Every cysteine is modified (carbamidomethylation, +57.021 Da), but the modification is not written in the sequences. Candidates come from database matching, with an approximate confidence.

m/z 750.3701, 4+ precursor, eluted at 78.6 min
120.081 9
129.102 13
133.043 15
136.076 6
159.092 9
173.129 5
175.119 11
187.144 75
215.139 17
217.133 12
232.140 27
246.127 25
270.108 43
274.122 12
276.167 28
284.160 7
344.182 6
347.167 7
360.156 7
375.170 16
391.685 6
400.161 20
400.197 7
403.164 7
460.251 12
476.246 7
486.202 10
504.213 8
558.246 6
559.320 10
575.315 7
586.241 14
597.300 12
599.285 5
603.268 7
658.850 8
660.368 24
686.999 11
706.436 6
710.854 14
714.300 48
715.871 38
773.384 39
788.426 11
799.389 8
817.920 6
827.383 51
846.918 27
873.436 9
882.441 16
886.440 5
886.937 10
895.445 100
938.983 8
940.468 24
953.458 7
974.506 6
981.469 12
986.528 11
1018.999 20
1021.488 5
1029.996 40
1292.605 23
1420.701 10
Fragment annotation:
| m/z | ion |
|---|---|
| 175.12 | y1 |
| 276.17 | y2 |
| 476.25 | y4 |
| 575.32 | y5 |
| 986.53 | y9 |
| 658.85 | y12(2+) |
| 715.87 | y13(2+) |
| 773.38 | y14(2+) |
| 846.92 | y15(2+) |
| 895.45 | y16(2+) |
| 597.30 | y16(3+) |
| 981.47 | y18(2+) |
| 1030.00 | y19(2+) |
| 687.00 | y19(3+) |
| 400.16 | b3 |
| 586.24 | b4 |
| 714.30 | b5 |
| 827.38 | b6 |
| 940.47 | b7 |
| 886.44 | y16-H2O(2+) |
| 886.94 | y16-NH3(2+) |
| 1021.49 | y19-NH3(2+) |
| 558.25 | a4 |
| 799.39 | a6 |
| 270.11 | int(PGD) |
| 360.16 | int(DPF) |
| 120.08 | immonium F |
| 159.09 | immonium W |
Candidate peptides:
* FDHWQILPGDPFDNSSRPSQVVAETR, 0.99
Elemental formula: C133H196N38O42 | Calculated mass: 2997.4369 Da | Error: +4.8 ppm | Protein: Elongation factor 2 (EEF2, P13639) | Position in protein: 814-839 | Stretches of unproven order: F1-H3, G9-D10, S15-R17, P18-V21, A23-E24

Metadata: The specimen is from Homo sapiens. Acquired with HCD fragmentation.